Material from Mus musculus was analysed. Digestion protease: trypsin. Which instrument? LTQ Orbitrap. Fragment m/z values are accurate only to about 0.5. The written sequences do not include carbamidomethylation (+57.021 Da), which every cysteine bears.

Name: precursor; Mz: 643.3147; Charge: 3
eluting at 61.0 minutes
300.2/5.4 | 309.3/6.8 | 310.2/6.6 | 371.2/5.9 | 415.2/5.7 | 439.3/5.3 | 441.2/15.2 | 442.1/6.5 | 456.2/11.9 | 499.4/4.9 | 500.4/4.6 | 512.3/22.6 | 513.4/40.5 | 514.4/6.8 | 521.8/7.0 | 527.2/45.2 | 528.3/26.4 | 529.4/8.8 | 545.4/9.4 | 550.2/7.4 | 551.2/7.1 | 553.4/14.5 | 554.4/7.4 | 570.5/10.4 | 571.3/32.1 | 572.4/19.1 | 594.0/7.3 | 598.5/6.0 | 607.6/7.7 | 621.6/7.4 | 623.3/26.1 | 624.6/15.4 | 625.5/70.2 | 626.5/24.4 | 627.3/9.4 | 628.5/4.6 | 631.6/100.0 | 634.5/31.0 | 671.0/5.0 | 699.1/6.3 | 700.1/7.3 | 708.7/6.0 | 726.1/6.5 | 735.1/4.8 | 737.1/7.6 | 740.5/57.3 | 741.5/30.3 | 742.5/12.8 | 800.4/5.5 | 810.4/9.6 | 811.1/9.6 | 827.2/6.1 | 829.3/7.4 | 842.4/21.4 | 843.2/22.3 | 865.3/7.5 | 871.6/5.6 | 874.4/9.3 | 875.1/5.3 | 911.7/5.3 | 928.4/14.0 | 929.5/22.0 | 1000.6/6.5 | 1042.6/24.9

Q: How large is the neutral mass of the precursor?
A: 1926.922 Da [(m/z − 1.00728) × 3].

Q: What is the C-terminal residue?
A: The residue is arginine (R).

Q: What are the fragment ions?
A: y2 = 309.3 | b3-H2O = 371.2 | y3-NH3 = 439.3 | y3 = 456.2 | y4 = 513.4 | y4+i = 514.4 | y9^2 = 550.2 | b5-NH3 = 571.3 | b10^2 = 594.0 | y5-H2O = 623.3 | y11^2 = 671.0 | y12^2 = 735.1 | b14^2 = 810.4 | b7 = 829.3 | y7 = 871.6 | b15^2 = 874.4 | b8 = 928.4 | y8 = 1000.6

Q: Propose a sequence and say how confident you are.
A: EQMAQQLVEETQGFQR[Label:13C(6)] [99%]

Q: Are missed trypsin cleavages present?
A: Missed sites: 0.